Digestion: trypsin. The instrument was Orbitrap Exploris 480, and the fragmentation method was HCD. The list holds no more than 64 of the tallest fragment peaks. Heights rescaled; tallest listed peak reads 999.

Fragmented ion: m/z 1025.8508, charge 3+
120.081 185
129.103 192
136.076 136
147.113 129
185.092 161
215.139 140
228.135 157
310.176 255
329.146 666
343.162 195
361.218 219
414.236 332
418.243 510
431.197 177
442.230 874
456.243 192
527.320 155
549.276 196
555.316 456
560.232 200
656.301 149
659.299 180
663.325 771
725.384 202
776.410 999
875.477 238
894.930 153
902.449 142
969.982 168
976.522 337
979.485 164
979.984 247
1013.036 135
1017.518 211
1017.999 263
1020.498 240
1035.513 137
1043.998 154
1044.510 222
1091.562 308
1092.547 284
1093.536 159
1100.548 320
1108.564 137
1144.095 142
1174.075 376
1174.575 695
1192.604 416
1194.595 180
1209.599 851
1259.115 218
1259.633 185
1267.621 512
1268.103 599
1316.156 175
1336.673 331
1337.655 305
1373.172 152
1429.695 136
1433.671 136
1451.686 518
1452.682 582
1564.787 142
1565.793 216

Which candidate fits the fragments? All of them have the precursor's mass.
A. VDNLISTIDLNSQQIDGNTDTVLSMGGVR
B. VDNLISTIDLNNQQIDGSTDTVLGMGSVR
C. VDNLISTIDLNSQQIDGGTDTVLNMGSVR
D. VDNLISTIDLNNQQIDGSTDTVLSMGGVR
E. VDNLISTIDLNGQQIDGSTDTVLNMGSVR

Answer: E (VDNLISTIDLNGQQIDGSTDTVLNMGSVR).

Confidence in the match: 99%
Annotated peaks:
mz,ion
215.14,TI internal
228.14,NL internal
329.15,b3
343.16,DNL internal
361.22,y3
414.24,a4
418.24,y4
442.23,b4
456.24,DNLI internal
527.32,a5
549.28,y5
555.32,b5
663.33,y6
725.38,b7-H2O
776.41,y7
875.48,y8
976.52,y9
1044.51,y20-NH3^2
1091.56,y10
1192.60,y11
1336.67,y13
1433.67,y14-H2O
1451.69,y14
1452.68,y14 isotope
1564.79,y15
1565.79,y15 isotope